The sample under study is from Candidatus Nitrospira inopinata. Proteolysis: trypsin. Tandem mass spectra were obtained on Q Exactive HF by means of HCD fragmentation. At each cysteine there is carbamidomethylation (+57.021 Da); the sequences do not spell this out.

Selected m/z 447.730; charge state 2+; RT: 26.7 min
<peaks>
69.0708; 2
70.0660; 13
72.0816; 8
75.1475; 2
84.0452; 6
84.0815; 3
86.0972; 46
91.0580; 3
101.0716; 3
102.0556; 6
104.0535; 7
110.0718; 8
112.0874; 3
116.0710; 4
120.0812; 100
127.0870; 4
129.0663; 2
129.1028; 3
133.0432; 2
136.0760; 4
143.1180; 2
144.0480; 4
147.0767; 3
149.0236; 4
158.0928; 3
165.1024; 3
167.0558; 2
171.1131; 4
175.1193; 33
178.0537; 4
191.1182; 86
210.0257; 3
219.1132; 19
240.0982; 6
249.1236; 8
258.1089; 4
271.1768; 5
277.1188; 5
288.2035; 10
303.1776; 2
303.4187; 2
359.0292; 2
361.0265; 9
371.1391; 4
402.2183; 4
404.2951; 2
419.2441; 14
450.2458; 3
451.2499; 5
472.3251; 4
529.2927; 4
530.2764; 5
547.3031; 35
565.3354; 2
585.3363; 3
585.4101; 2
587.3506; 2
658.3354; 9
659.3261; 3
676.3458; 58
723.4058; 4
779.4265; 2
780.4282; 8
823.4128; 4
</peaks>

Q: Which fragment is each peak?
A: 175.1193 y1 +R, 288.2035 y2 +L, 419.2441 y3 +M, 547.3031 y4 +Q, 676.3458 y5 +E, 823.4128 y6 +F, 219.1132 b2 +AF, 158.0928 y1-17, 271.1768 y2-17, 402.2183 y3-17, 529.2927 y4-18, 530.2764 y4-17, 658.3354 y5-18, 191.1182 a2, 240.0982 int. EQ-18, 249.1236 int. FE-28, 258.1089 int. EQ, 277.1188 int. FE, 84.0452 imm(E-18), 86.0972 imm(L/I), 101.0716 imm(Q), 102.0556 imm(E), 104.0535 imm(M), 112.0874 imm(R-17), 120.0812 imm(F)

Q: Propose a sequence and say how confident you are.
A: AFEQMLR
Posterior probability: 99%

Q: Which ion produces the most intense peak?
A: The signal at m/z 120.0812 is annotated imm(F): the immonium ion of phenylalanine.

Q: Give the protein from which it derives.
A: Arginine biosynthesis bifunctional protein ArgJ (argJ, A0A0S4KVR0), residues 268 to 274.

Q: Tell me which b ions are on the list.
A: b2.

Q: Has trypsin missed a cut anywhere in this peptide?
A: The peptide contains none.